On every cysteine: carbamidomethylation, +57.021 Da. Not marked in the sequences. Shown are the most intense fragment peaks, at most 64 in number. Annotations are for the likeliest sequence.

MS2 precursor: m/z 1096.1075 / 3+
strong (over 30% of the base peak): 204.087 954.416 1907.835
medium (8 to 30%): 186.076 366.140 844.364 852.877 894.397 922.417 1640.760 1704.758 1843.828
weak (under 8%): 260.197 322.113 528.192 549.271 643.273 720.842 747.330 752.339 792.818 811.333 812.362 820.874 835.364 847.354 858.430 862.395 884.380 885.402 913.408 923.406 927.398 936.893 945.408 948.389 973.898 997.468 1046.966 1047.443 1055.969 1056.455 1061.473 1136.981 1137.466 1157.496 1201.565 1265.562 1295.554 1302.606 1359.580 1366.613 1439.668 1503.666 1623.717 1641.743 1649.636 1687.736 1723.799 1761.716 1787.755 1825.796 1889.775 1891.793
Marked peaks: [(260.197, "y2+"), (549.271, "y4+"), (811.333, "y6+"), (948.389, "y7+"), (1061.473, "y8+"), (1265.562, "y10+"), (1366.613, "y11+"), (1503.666, "y12+"), (752.339, "y12++"), (747.330, "y6-CH4SO+"), (1201.565, "y10-CH4SO+"), (1302.606, "y11-CH4SO+"), (1439.668, "y12-CH4SO+"), (322.113, "b3-NH3+"), (186.076, "HexNAc-H2O"), (204.087, "HexNAc"), (366.140, "HexHexNAc"), (528.192, "Hex2HexNAc"), (852.877, "Y0++"), (954.416, "Y1++"), (1055.969, "Y2++"), (1136.981, "Y3++"), (1704.758, "Y0+"), (1907.835, "Y1+")]
Candidate: SN(HexNAc3Hex6)HTGFLHM(ox)DCEIK
Est. probability: 90%
Chemical formula: C131H208N24O69S2
Explained intensity: 64%
Organism: Homo sapiens
Observed mass: 3285.301 Da
Order not fixed by the main ion series: S1-N2, G5-F6, M9-D10, C11-E12, I13-K14

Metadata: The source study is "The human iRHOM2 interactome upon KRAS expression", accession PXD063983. Species: Homo sapiens. Experimental condition: material: cells (anti-HA immunoprecipitate); genotype: HA-iRhom2 wild type; treatment: KRAS G12V expression; medium: DMEM high glucose with 10% FBS; extract: anti-HA pull-down, on-bead tryptic digest. The protease used was trypsin. The instrument was Q Exactive, and the fragmentation method was HCD.